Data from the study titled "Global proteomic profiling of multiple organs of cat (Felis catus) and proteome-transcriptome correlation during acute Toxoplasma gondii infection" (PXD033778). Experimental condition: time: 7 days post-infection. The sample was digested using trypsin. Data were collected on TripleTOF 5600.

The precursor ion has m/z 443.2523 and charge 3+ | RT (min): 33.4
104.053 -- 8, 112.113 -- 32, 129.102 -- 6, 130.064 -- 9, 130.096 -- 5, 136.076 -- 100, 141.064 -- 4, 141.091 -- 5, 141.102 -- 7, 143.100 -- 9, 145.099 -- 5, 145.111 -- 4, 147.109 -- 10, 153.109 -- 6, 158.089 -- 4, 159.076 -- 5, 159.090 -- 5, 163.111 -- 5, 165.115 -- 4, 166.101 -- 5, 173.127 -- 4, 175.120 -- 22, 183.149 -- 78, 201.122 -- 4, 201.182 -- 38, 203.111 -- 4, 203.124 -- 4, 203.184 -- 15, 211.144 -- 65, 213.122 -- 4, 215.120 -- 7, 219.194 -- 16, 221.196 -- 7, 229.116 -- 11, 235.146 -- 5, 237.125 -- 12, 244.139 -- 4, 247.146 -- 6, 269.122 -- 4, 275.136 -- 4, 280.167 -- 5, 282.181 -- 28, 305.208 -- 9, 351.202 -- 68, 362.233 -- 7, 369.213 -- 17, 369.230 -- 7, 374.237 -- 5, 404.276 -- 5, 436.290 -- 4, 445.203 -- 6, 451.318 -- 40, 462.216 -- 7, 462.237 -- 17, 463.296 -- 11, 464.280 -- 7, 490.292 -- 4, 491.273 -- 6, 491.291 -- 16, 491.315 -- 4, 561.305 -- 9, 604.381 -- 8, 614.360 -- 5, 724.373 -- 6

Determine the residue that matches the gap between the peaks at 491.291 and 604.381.
The observed gap, 113.090, agrees with the residue mass of leucine or isoleucine (L/I), 113.084.

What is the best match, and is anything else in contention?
{"(itraq8)-WLYVGTER": "probable"}

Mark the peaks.
175.120: y1, 203.111: y3 2+, 462.237: y4, 561.305: y5, 724.373: y6, 491.291: b1, 604.381: b2, 445.203: y4-NH3, 463.296: a1, 136.076: immonium Y, 159.090: immonium W

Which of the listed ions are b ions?
b1 and b2.